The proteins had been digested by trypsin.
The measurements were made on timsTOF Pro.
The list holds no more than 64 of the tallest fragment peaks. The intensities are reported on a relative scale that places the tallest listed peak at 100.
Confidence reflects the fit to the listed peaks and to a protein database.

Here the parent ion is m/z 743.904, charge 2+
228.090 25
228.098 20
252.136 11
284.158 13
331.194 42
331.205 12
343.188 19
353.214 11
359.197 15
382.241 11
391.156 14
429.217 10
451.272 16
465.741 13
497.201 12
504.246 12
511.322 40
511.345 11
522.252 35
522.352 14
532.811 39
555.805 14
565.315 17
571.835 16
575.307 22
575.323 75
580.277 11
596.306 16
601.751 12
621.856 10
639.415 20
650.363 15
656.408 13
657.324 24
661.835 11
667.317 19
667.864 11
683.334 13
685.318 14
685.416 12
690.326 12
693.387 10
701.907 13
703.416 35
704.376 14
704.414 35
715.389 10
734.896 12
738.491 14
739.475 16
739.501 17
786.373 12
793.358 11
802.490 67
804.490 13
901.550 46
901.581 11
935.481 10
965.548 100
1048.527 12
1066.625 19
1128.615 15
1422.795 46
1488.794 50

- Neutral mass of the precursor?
  1485.793 Da = 2 × (m/z − 1.00728).

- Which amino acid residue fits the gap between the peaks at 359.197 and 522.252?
  Observed 163.055, residue mass 163.063, matched to tyrosine (Y).

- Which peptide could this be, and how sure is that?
  TSGLYYVKPLM(ox)AK
Assignment confidence: very strong, 99%
Other contenders: none in contention

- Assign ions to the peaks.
  575.323 is y5; 703.416 is y6; 802.490 is y7; 965.548 is y8; 1128.615 is y9; 693.387 is y12++; 359.197 is b4; 522.252 is b5; 685.318 is b6; 511.322 is y5-CH4SO; 738.491 is y7-CH4SO; 901.550 is y8-CH4SO; 228.098 is b3-H2O; 504.246 is b5-H2O; 667.317 is b6-H2O; 661.835 is b12-H2O++; 657.324 is a6; 734.896 is prec-H2O++; 429.217 is internal-PLM(ox)A

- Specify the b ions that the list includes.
  b4, b5 and b6.